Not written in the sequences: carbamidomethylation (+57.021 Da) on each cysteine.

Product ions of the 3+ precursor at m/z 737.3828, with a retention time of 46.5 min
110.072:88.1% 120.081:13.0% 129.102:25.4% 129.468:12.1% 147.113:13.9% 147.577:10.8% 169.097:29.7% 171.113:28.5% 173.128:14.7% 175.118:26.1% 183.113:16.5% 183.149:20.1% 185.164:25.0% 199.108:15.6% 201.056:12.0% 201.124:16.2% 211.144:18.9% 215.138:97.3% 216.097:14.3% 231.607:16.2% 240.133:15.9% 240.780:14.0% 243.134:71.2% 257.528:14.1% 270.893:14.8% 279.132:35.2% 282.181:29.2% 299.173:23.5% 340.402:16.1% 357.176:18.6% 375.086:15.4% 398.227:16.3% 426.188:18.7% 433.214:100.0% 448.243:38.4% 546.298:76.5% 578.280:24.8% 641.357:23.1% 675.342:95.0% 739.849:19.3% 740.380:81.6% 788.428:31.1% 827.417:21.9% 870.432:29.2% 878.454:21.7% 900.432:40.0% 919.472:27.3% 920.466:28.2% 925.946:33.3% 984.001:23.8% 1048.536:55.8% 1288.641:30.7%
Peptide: IENLSNLHQLQMLELGSNR at M+1 90%
Modifications: none; Molecular formula: C93H157N29O31S; Calculated mass: 2208.1321 Da; Matched intensity: 50%; Bonds covered: 10 of 18; Source protein: Protein phosphatase 1 regulatory subunit 7 (PPP1R7, Q15435); Position in protein: 179-197; Species: Homo sapiens; Measured neutral mass: 2209.127 Da (M+1 peak)
Explained peaks: 175.118 -> y1 +R, 433.214 -> y4 +GSN, 546.298 -> y5 +L, 675.342 -> y6 +E, 788.428 -> y7 +L, 919.472 -> y8 +M, 870.432 -> y15(2+), 984.001 -> y17(2+) +NL, 1048.536 -> y18(2+) +E, 243.134 -> b2 +IE, 357.176 -> b3 +N, 215.138 -> a2, 171.113 -> int(LG), 173.128 -> int(LS-28), 183.113 -> int(LS-18), 201.124 -> int(LS), 110.072 -> immonium H

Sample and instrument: Sampled organism(s): Homo sapiens. The sample was digested using trypsin. Fragmentation used: HCD.